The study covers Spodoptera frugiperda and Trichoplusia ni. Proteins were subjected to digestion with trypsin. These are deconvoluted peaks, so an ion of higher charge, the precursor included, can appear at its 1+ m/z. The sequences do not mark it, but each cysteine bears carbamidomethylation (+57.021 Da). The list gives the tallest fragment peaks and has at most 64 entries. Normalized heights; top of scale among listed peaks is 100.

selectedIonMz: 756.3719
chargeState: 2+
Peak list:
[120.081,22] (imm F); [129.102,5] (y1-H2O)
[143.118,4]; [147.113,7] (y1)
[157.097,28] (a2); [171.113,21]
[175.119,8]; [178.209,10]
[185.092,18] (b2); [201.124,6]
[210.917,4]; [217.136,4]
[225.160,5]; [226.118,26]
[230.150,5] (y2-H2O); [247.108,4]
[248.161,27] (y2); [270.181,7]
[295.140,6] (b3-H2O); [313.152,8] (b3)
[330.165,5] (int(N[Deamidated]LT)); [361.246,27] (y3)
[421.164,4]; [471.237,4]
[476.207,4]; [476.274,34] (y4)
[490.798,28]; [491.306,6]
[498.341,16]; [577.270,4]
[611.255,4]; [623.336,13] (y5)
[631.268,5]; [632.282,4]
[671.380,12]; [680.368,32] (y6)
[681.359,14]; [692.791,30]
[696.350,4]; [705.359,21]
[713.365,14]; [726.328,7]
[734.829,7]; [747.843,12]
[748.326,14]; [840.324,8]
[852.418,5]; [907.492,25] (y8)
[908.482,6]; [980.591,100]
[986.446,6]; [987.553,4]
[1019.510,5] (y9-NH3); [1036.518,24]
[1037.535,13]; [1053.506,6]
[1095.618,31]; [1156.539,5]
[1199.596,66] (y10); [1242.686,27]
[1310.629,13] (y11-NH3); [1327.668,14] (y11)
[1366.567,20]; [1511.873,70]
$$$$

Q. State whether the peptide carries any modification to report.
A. Modified: yes (deamidation on N10).

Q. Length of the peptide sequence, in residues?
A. It contains 13 residues.

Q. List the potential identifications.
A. SPQYENLGFN[Deamidated]LTK
Confidence: confident, 99%

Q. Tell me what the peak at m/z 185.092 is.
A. The peak at m/z 185.092 is the ion b2, which here means the first 2 residues (SP), charge 1+.

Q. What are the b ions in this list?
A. b2 and b3.

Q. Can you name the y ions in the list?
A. y1, y2, y3, y4, y5, y6, y8, y10 and y11.